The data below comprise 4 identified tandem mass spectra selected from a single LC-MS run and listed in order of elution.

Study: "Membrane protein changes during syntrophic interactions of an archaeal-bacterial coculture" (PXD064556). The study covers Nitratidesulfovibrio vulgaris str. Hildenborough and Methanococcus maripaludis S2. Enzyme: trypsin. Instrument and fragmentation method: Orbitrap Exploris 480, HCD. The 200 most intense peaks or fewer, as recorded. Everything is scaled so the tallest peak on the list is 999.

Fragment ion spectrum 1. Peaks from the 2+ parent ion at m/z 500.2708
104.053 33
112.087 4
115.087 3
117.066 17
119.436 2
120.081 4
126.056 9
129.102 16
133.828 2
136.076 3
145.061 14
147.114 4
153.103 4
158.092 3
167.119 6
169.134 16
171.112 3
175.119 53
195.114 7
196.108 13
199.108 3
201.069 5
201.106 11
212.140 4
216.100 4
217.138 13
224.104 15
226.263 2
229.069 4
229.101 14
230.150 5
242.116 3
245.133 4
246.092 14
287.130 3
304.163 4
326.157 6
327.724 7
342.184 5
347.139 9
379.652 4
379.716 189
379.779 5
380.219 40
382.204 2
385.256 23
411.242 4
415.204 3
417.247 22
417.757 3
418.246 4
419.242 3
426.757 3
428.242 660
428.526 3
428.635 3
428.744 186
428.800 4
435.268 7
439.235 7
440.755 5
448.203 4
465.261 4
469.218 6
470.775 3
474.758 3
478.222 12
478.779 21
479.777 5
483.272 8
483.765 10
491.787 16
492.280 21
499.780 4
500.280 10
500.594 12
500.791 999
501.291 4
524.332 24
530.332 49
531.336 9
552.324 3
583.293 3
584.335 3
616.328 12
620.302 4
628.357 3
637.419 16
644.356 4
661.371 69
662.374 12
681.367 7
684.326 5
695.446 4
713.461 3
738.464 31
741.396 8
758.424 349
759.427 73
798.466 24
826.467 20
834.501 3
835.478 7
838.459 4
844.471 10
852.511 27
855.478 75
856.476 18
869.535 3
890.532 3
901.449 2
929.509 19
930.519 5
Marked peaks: 104.053 -> M immonium, 112.087 -> R-NH3 immonium, 117.066 -> a2, 145.061 -> b2, 158.092 -> y1-NH3, 167.119 -> internal PP-CO, 175.119 -> y1, 195.114 -> internal PP, 201.106 -> internal PM-CO, 217.138 -> internal MI-CO, 224.104 -> b3-H2O, 229.101 -> internal PM, 242.116 -> b3, 245.133 -> internal MI, 304.163 -> y2, 326.157 -> internal PPM, 342.184 -> internal PMI, 379.716 -> y6++, 380.219 -> y6++ 13C, 417.247 -> y3, 419.242 -> y7-H2O++, 428.242 -> y7++, 428.744 -> y7++ 13C, 439.235 -> internal PPMI, 530.332 -> y4, 531.336 -> y4 13C, 552.324 -> internal PPMIL, 583.293 -> b6, 661.371 -> y5, 662.374 -> y5 13C, 681.367 -> internal PPMILE, 741.396 -> y6-NH3, 758.424 -> y6, 759.427 -> y6 13C, 838.459 -> y7-NH3, 855.478 -> y7, 856.476 -> y7 13C
Shortlist:
  GSPPMILER: confident
Precursor error: +5.1 ppm
Bonds covered: 7 of 8
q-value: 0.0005
Taxon: Methanococcus maripaludis
Observed mass: 998.527 Da
Termini: one end was not made by the enzyme
Order taken from the database: G1-S2

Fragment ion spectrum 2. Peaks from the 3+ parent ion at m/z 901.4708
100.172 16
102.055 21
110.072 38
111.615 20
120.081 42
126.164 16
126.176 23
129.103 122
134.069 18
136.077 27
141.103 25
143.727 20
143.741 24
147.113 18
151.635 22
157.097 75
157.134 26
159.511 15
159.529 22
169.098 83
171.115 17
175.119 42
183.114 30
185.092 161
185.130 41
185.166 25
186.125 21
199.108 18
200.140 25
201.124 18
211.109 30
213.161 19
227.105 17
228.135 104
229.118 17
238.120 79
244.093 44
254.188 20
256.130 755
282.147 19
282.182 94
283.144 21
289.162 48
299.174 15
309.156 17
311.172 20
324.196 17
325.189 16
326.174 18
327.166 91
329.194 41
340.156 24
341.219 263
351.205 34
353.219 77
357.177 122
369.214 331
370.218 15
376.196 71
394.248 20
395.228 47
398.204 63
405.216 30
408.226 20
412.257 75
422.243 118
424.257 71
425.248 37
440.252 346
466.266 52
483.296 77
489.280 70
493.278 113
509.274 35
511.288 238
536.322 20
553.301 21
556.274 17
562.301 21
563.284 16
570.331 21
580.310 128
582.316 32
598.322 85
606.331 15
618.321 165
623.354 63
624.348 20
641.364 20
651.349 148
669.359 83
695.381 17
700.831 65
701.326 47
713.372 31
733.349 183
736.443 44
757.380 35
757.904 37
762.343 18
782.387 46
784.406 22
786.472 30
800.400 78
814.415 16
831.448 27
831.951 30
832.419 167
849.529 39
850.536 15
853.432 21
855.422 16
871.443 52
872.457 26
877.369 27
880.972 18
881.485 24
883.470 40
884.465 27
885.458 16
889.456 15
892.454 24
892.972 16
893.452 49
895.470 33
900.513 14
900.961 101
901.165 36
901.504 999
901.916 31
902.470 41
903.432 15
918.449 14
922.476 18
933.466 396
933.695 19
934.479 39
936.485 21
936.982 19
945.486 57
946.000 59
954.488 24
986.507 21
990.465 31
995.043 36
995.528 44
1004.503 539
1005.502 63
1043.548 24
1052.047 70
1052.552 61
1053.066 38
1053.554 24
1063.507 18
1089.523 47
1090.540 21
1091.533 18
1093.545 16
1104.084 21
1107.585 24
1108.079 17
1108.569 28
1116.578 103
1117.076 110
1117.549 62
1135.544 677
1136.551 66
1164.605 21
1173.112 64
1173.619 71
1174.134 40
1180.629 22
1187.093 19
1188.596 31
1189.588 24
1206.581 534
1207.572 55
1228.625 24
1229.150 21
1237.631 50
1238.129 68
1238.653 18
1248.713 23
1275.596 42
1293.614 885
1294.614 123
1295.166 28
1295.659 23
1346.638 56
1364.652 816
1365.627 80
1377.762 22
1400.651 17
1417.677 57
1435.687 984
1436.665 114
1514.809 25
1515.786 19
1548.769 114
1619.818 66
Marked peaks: 102.055 -> E immonium, 110.072 -> H immonium, 120.081 -> F immonium, 129.103 -> y1-H2O, 147.113 -> y1, 200.140 -> a2, 211.109 -> b2-NH3, 228.135 -> b2, 340.156 -> b3-NH3, 357.177 -> b3, 408.226 -> y3, 536.322 -> y4, 606.331 -> y5-NH3, 623.354 -> y5, 736.443 -> y6, 757.904 -> y13++, 831.448 -> y14++, 831.951 -> y14++ 13C, 849.529 -> y7, 850.536 -> y7 13C, 872.457 -> y15-NH3++, 880.972 -> y15++, 895.470 -> p-NH3+++, 936.485 -> y16-H2O++, 936.982 -> y16-H2O++ 13C, 945.486 -> y16++, 986.507 -> y17-NH3++, 995.043 -> y17++, 1043.548 -> y18-NH3++, 1052.047 -> y18++, 1052.552 -> y18++ 13C, 1107.585 -> y19-H2O++, 1108.079 -> y19-H2O++ 13C, 1116.578 -> y19++, 1117.076 -> y19++ 13C, 1164.605 -> y20-NH3++, 1173.112 -> y20++, 1173.619 -> y20++ 13C, 1228.625 -> y21-H2O++, 1237.631 -> y21++, 1238.129 -> y21++ 13C, 1248.713 -> y11, 1377.762 -> y12, 1435.687 -> b12-H2O, 1436.665 -> b12-NH3, 1514.809 -> y13
Shortlist:
  LNELENVEVFHEDANVLLSKNFK isolated at M+1: confident
Bonds covered: 17 of 22
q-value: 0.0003
Taxon: Methanococcus maripaludis
Observed mass: 2701.391 Da (M+1 peak)
Order taken from the database: L1-N2, D13-V16, N21-F22

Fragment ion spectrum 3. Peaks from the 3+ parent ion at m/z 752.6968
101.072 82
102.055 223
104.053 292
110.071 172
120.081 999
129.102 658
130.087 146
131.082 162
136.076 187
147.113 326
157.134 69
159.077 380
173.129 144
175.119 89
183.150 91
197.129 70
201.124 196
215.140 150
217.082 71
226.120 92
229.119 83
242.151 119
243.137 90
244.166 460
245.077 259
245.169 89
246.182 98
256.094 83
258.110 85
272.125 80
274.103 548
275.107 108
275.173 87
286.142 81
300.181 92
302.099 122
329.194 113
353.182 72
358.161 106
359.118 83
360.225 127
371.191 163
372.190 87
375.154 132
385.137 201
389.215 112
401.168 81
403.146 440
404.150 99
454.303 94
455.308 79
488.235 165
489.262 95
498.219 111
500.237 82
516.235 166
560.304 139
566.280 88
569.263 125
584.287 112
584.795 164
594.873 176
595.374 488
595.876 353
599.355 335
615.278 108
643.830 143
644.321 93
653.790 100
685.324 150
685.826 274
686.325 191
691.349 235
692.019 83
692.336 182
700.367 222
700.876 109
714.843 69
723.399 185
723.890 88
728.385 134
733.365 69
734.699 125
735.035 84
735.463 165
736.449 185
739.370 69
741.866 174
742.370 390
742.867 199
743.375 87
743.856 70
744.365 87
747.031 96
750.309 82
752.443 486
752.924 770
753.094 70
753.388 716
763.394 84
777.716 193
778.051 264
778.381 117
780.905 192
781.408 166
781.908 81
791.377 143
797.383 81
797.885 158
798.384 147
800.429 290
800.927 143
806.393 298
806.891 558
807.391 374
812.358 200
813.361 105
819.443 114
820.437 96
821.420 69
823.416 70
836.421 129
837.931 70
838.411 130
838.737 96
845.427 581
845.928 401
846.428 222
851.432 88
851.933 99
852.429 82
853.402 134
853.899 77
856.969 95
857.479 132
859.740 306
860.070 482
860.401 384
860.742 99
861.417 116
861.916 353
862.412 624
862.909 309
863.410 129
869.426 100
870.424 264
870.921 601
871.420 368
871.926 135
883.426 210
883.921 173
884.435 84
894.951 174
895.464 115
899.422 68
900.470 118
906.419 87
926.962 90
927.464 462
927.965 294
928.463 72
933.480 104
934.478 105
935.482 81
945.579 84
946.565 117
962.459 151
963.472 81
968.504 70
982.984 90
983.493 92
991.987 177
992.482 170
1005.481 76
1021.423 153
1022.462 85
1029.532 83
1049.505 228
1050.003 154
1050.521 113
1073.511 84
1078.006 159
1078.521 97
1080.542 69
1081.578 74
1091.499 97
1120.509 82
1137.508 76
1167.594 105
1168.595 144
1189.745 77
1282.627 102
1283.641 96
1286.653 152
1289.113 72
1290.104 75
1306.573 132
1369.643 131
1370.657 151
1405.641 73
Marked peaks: 101.072 -> Q immonium, 102.055 -> E immonium, 104.053 -> M immonium, 120.081 -> F immonium, 129.102 -> y1-H2O, 130.087 -> y1-NH3, 131.082 -> a2, 147.113 -> y1, 159.077 -> b2, 246.182 -> y2, 256.094 -> b3-H2O, 274.103 -> b3, 275.107 -> b3 13C, 302.099 -> internal GDE, 353.182 -> internal ELQ-H2O, 358.161 -> internal DEL, 360.225 -> y3, 371.191 -> internal ELQ, 375.154 -> a4, 385.137 -> b4-H2O, 403.146 -> b4, 404.150 -> b4 13C, 488.235 -> a5, 489.262 -> y4, 498.219 -> b5-H2O, 500.237 -> internal ELQE, 516.235 -> b5, 560.304 -> y5, 584.287 -> y10++, 685.324 -> y12++, 685.826 -> y12++ 13C, 686.325 -> y12++ 13C2, 691.349 -> y6, 733.365 -> y13-NH3++, 741.866 -> y13++, 742.370 -> y13++ 13C, 742.867 -> y13++ 13C2, 743.375 -> y13++ 13C3, 797.383 -> y14-H2O++, 797.885 -> y14-NH3++, 798.384 -> y14-NH3++ 13C, 806.393 -> y14++, 806.891 -> y14++ 13C, 807.391 -> y14++ 13C2, 819.443 -> y7, 861.417 -> y15-H2O++, 861.916 -> y15-NH3++, 862.412 -> y15-NH3++ 13C, 862.909 -> y15-NH3++ 13C2, 863.410 -> y15-NH3++ 13C3, 870.424 -> y15++, 870.921 -> y15++ 13C, 871.420 -> y15++ 13C2, 871.926 -> y15++ 13C3, 926.962 -> y16++, 927.464 -> y16++ 13C, 927.965 -> y16++ 13C2, 928.463 -> y16++ 13C3, 933.480 -> y8, 934.478 -> y8 13C, 935.482 -> y8 13C2, 982.984 -> y17-NH3++, 983.493 -> y17-NH3++ 13C, 1080.542 -> y9, 1167.594 -> y10, 1168.595 -> y10 13C, 1282.627 -> y11, 1283.641 -> y11 13C, 1369.643 -> y12, 1370.657 -> y12 13C
Shortlist:
  TGDELQELSDSFNKMAENVK isolated at M+1: fairly confident
  TGDELQ(deam)ELSDSFNKMAENVK: doubtful
Bonds covered: 18 of 19
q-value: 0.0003
Observed mass: 2255.069 Da (M+1 peak)
Order taken from the database: T1-G2

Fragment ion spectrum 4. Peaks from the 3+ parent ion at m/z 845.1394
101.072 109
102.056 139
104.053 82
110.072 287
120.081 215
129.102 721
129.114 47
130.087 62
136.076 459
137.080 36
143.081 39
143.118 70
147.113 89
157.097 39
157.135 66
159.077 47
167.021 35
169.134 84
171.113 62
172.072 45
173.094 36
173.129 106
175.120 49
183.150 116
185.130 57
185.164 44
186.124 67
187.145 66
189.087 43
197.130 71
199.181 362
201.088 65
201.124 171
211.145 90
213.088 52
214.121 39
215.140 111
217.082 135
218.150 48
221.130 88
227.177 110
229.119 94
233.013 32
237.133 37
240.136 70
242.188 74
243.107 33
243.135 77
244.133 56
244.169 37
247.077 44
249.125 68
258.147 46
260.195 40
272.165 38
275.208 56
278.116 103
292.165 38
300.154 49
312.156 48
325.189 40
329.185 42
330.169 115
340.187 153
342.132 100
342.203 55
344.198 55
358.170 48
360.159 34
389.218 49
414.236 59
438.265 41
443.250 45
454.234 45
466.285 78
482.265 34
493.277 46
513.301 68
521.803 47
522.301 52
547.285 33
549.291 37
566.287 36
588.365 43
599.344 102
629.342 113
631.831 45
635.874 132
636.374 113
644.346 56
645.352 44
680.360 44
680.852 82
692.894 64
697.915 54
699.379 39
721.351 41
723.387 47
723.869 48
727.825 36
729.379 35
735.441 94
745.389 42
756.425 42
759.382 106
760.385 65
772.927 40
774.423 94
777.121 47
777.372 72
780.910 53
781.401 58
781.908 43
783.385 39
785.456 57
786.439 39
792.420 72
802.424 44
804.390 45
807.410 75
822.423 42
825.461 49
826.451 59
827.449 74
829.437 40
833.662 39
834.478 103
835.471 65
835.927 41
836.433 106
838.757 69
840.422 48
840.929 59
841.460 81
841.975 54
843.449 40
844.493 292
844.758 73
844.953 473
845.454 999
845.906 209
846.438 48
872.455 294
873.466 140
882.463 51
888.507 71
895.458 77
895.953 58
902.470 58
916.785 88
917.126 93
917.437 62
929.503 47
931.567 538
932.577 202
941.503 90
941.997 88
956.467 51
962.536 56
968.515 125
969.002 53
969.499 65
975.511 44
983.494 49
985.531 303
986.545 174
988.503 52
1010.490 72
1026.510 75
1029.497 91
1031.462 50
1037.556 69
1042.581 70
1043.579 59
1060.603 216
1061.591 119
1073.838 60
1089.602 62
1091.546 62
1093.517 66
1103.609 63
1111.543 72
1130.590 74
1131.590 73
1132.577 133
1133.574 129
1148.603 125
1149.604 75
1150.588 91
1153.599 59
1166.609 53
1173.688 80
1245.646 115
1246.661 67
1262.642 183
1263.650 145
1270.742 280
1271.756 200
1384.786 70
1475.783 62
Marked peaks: 102.056 -> E immonium, 104.053 -> M immonium, 120.081 -> F immonium, 129.102 -> y1-H2O, 130.087 -> y1-NH3, 136.076 -> Y immonium, 137.080 -> Y immonium 13C, 147.113 -> y1, 201.124 -> y2-NH3, 218.150 -> y2, 244.133 -> b2, 325.189 -> internal NPL, 329.185 -> y3-H2O, 330.169 -> y3-NH3, 340.187 -> internal PLE, 342.203 -> internal DLI, 344.198 -> internal PVF, 360.159 -> internal MDL, 414.236 -> b4, 466.285 -> y8++, 493.277 -> b9++, 513.301 -> b5, 521.803 -> y9-H2O++, 522.301 -> y9-H2O++ 13C, 566.287 -> b10-NH3++, 588.365 -> y5, 631.831 -> b11++, 635.874 -> y11++, 636.374 -> y11++ 13C, 644.346 -> b6, 645.352 -> b6 13C, 680.360 -> b12++, 692.894 -> y12++, 735.441 -> y6, 774.423 -> y13++, 792.420 -> b14-H2O++, 840.929 -> b15-H2O++, 872.455 -> b8, 873.466 -> b8 13C, 931.567 -> y8, 932.577 -> y8 13C, 968.515 -> b9-NH3, 985.531 -> b9, 1042.581 -> y9-H2O, 1043.579 -> y9-H2O 13C, 1060.603 -> y9, 1130.590 -> b10-H2O, 1131.590 -> b10-H2O 13C, 1148.603 -> b10, 1149.604 -> b10 13C, 1173.688 -> y10, 1262.642 -> b11, 1263.650 -> b11 13C, 1270.742 -> y11, 1384.786 -> y12
Shortlist:
  KDAVVMDLIYNPLEPVFLKEAK isolated at M+1: confident
Bonds covered: 15 of 21
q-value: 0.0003
Taxon: Methanococcus maripaludis
Observed mass: 2532.396 Da (M+1 peak)
Order taken from the database: K1-D2, A3-V4, D7-L8, P15-V16, L18-E20